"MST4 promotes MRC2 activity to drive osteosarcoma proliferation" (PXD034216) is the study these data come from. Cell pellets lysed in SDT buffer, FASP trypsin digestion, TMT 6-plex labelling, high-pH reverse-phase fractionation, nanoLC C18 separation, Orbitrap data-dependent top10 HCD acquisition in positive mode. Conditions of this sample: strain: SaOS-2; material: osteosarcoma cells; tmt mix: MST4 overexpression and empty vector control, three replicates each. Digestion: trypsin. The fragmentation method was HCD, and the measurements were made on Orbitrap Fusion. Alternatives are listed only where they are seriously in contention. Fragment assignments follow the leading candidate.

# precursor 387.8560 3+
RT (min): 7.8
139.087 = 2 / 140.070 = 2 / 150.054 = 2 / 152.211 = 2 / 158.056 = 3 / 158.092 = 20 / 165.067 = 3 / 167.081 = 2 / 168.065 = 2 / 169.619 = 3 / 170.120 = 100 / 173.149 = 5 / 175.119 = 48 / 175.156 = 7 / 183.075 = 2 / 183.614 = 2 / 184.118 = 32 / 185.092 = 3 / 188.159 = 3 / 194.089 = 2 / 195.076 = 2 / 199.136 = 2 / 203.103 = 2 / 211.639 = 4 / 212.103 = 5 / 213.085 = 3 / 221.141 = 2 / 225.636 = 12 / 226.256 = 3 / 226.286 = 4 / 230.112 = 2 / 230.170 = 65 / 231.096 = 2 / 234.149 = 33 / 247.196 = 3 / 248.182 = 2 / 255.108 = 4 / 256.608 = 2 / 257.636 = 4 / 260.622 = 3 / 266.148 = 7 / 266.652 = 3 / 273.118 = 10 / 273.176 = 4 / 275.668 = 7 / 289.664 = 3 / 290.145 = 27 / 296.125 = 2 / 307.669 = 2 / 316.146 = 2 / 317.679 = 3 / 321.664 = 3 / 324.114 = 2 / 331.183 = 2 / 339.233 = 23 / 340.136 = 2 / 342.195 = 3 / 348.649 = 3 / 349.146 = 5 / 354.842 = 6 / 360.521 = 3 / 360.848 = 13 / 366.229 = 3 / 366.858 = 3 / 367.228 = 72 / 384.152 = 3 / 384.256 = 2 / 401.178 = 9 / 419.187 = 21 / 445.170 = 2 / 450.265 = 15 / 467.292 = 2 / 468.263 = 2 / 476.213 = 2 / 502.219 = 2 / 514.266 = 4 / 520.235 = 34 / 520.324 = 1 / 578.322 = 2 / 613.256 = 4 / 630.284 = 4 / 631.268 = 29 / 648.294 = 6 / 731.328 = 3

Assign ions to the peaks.
ion	m/z
y_1+ +R	175.119
y_2+ +D	290.145
y_3+ +E	419.187
y_4+ +T	520.235
y_4++	260.622
y_5+ +Q	648.294
b_1+ +(+229.16)-H	367.228
b_1++	184.118
b_2+ +M(+15.99)	514.266
b_2++	257.636
b_3++ +Q	321.664
y_1-NH3+	158.092
y_2-NH3+	273.118
y_3-H2O+	401.178
y_4-H2O+	502.219
y_5-H2O+	630.284
y_5-NH3+	631.268
y_6-CH4SO+	731.328
b_2-CH4SO+	450.265
b_3-CH4SO+	578.322
a_1+	339.233
int TE-CO	203.103
int QT-H2O	212.103
int TE-H2O	213.085
int QT	230.112
int TE	231.096
whole tag	230.170

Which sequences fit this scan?
(+229.16)-HM(+15.99)QTEDR - 99%

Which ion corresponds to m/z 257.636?
The ion b_2++ accounts for m/z 257.636: the first 2 residues (HM), charge 2+.

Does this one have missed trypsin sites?
There are none.

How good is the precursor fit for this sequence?
Computed m/z 387.8555, giving +1.3 ppm error.

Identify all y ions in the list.
y1, y2, y3, y4 and y5.